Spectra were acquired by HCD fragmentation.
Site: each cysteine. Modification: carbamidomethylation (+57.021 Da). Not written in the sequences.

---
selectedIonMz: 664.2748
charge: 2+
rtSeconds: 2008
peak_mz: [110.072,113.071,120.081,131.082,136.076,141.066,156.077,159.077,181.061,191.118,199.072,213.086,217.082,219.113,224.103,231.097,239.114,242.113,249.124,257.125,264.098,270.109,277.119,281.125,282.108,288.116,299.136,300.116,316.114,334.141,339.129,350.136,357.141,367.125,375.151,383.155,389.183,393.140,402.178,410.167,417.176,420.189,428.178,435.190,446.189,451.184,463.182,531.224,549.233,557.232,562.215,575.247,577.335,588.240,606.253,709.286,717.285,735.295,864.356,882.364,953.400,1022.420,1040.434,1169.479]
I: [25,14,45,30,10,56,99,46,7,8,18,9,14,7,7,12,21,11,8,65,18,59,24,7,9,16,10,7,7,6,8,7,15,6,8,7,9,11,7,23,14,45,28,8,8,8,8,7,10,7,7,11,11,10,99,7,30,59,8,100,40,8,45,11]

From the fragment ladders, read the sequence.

The neutral mass calculated from the precursor m/z 664.2748 and charge 2+ is 1326.535 Da.

y series from the C-terminal end, starting value H2O + H+ (19.018):
y1 156.077: +137.059 = H
y2 257.125: +101.048 = T
y3 420.189: +163.064 = Y
y4 549.233: +129.044 = E
y5 606.253: +57.020 = G
y6 735.295: +129.042 = E
y7 882.364: +147.069 = F
y8 953.400: +71.036 = A
y9 1040.434: +87.034 = S
y10 1169.479: +129.045 = E
Spacing between the final y ion and MH+: 158.06 = maybe A + S, or G + T; order not shown

Start at 1.007 (a proton) and follow the b series from the N-terminus:
b2 159.077: +158.070 = maybe A + S, or G + T; order not shown
b3 288.116: +129.039 = E
b4 375.151: +87.035 = S
b5 446.189: +71.038 = A

These steps get as far as <158.070>ESAFEGEYTH, leaving the gaps open.

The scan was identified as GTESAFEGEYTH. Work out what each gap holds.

GT weighs 158.069, for the gap of 158.070.
Calculated mass 1326.536 Da; observed 1326.535 Da.

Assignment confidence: 99%
Peak labels: 882.364 is y7; 606.253 is y5; 156.077 is y1; 257.125 is y2; 270.109 is b3-H2O; 735.295 is y6; 141.066 is b2-H2O; 159.077 is b2; 420.189 is y3; 1040.434 is y9; 120.081 is F immonium; 953.400 is y8; 131.082 is a2; 717.285 is y6-H2O; 428.178 is b5-H2O; 110.072 is H immonium; 277.119 is internal FE; 239.114 is y2-H2O; 199.072 is internal ES-H2O; 288.116 is b3; 357.141 is b4-H2O; 217.082 is internal ES; 231.097 is internal TE; 1169.479 is y10; 575.247 is b6-H2O; 549.233 is y4; 136.076 is Y immonium; 588.240 is y5-H2O; 213.086 is internal TE-H2O; 446.189 is b5; 463.182 is internal FEGE; 864.356 is y7-H2O; 191.118 is internal AF-CO; 249.124 is internal FE-CO; 435.190 is internal ESAF; 375.151 is b4; 1022.420 is y9-H2O; 451.184 is internal GEYT; 219.113 is internal AF; 531.224 is y4-H2O; 350.136 is internal GEY; 316.114 is internal EGE; 402.178 is y3-H2O; 334.141 is internal FEG